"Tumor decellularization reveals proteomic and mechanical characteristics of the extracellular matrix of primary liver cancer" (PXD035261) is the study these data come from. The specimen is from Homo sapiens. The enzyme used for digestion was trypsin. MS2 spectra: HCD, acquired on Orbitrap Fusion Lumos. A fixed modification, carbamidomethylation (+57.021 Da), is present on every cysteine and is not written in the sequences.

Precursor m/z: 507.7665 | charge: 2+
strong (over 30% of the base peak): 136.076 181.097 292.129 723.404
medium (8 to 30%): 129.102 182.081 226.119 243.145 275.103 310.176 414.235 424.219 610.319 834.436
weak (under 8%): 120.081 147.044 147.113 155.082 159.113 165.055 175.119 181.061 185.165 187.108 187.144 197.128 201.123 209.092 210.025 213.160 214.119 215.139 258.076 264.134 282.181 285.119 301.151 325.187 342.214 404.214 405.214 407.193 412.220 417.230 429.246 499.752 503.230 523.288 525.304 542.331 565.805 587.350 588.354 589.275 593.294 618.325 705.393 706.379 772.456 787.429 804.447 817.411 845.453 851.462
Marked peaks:
- Y immonium, 136.076
- internal SV-CO, 159.113
- y1, 182.081
- internal SV, 187.108
- internal IS, 201.123
- internal VN, 214.119
- internal NK, 243.145
- a2, 264.134
- b2-NH3, 275.103
- b2, 292.129
- internal SVN, 301.151
- y2, 310.176
- internal VNK, 342.214
- b3, 405.214
- y3-NH3, 407.193
- internal ISVN, 414.235
- b7^2+, 417.230
- y3, 424.219
- internal SVNK, 429.246
- y4, 523.288
- y5-NH3, 593.294
- y5, 610.319
- y6-H2O, 705.393
- y6-NH3, 706.379
- y6, 723.404
- y7-NH3, 834.436
- y7, 851.462
Candidates:
  YQISVNKY (99%)
Modified residues: none | Molecular formula: C47H71N11O14 | Calculated monoisotopic mass: 1013.5182 Da | Matched intensity: 66% | Cleavages seen: 7 of 7 | Protein: Fibrinogen beta chain (FGB, P02675) | Protein positions: 368-375 | Organism: Homo sapiens | Peptide ends: one end was not made by the enzyme